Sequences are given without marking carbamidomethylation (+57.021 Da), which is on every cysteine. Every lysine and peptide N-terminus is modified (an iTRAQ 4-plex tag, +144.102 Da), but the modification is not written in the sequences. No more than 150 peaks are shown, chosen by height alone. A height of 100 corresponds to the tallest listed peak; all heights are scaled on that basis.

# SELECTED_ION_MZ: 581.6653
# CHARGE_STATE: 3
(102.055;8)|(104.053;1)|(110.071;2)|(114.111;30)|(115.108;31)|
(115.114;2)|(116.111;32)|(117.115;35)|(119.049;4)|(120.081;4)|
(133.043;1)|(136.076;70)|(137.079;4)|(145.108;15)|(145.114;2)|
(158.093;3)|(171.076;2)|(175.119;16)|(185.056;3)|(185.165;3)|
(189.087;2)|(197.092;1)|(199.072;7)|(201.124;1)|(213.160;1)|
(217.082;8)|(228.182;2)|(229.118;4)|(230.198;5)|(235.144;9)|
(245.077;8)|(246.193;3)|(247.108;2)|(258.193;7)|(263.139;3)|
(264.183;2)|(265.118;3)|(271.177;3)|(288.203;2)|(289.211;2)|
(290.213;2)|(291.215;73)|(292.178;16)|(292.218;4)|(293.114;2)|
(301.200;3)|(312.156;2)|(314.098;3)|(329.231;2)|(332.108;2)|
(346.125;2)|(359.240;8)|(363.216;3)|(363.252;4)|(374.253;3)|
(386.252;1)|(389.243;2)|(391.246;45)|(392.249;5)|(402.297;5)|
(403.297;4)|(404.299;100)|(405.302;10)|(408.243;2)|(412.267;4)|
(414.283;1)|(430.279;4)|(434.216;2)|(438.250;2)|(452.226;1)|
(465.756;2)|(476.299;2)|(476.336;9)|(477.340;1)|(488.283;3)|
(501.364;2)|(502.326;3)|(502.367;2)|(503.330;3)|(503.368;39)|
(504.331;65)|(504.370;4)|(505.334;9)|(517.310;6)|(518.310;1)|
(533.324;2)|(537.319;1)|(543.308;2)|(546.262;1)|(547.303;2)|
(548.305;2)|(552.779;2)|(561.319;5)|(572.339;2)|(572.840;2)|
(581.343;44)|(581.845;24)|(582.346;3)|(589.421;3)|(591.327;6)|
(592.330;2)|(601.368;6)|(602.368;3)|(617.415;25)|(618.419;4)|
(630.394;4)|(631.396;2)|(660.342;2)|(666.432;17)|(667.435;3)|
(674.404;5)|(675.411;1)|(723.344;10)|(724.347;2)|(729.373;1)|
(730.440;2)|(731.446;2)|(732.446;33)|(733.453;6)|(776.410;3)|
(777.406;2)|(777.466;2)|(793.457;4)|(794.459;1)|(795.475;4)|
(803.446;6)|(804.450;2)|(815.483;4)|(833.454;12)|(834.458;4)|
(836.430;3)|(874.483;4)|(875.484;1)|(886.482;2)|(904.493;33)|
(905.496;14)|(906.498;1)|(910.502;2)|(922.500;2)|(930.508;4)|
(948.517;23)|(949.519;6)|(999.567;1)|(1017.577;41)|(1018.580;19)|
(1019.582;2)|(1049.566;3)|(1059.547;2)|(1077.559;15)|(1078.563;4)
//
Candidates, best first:
1. FVILDTDEYVLK (prob. 99%)
Mods: only the fixed ones; Molecular formula: C77[13C]6H131N15[15N]2O23; Share of listed intensity explained: 66%; Bonds covered: 11 of 11; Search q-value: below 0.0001; Protein match: EF-hand domain-containing protein 1 (Efhc1, Q9D9T8); Residues: 503-514; Protein's organism: Mus musculus; Measured neutral mass: 1741.974 Da
Ion assignments:
imm. E: 102.06
reporter ion: 114.11
reporter ion: 115.11
reporter ion: 115.11
reporter ion: 116.11
reporter ion: 117.12
imm. F: 120.08
imm. Y: 136.08
imm. Y 13C: 137.08
whole tag: 145.11
internal-VI-CO: 185.17
internal-DT-CO: 189.09
internal-DT-H2O: 199.07
internal-LD-CO: 201.12
internal-VI: 213.16
internal-DT: 217.08
internal-LD: 229.12
internal-YV-CO: 235.14
internal-DE: 245.08
internal-YV: 263.14
a(1)+: 264.18
internal-EY-CO: 265.12
y(1)+: 291.22
b(1)+: 292.18
y(1)+ 13C: 292.22
internal-EY: 293.11
internal-DTD-H2O: 314.10
internal-DTD: 332.11
internal-TDE: 346.13
a(2)+: 363.25
b(2)+: 391.25
b(2)+ 13C: 392.25
y(2)+: 404.30
y(2)+ 13C: 405.30
a(3)+: 476.34
a(3)+ 13C: 477.34
y(3)+: 503.37
b(3)+: 504.33
y(3)+ 13C: 504.37
b(3)+ 13C: 505.33
a(4)+: 589.42
b(4)+: 617.42
b(4)+ 13C: 618.42
y(4)+: 666.43
y(4)+ 13C: 667.44
b(5)+: 732.45
b(5)+ 13C: 733.45
y(5)-H2O+: 777.47
y(5)+: 795.48
b(6)-H2O+: 815.48
y(6)+: 910.50
b(7)-H2O+: 930.51
b(7)+: 948.52
b(7)+ 13C: 949.52
a(8)+: 1049.57
b(8)-H2O+: 1059.55
b(8)+: 1077.56
b(8)+ 13C: 1078.56

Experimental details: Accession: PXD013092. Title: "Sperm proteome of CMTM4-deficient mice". The sample material stems from Mus musculus. The sample: material: sperm; itraq mix: Cmtm4 knockout and wild type. The proteins had been digested by trypsin. Spectra from Q Exactive.